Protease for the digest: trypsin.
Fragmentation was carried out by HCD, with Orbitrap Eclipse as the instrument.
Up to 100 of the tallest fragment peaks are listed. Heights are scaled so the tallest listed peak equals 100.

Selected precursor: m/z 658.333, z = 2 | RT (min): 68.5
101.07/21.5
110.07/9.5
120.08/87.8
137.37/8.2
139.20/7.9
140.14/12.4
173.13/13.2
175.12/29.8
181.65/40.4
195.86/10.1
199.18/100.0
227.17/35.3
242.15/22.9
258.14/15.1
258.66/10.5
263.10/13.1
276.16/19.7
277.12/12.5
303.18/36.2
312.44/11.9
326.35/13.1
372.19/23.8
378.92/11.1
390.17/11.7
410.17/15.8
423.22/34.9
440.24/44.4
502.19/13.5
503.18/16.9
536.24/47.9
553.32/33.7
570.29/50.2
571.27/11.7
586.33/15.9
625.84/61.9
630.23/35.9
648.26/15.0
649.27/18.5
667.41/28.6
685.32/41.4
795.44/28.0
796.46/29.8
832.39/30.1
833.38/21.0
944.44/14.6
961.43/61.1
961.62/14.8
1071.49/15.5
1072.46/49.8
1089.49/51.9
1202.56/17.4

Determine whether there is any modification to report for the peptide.
No, none to report.

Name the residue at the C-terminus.
That is lysine (K).

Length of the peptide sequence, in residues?
The peptide is 10 residues long.

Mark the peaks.
y2+ +EK	276.16
y3+ +F	423.22
y4+ +F	570.29
y5+ +D	685.32
y6+ +F	832.39
y7+ +E	961.43
y8+ +Q	1089.49
y9+ +L	1202.56
b2+ +IL	227.17
y2-H2O+	258.14
y8-H2O+	1071.49
y8-NH3+	1072.46
y8-H2O++	536.24
a2+	199.18
internal LQ	242.15
internal FD	263.10
internal EF	277.12
internal FDF	410.17
immonium Q	101.07
immonium F	120.08

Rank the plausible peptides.
ILQEFDFFEK
Confidence: confident, 99%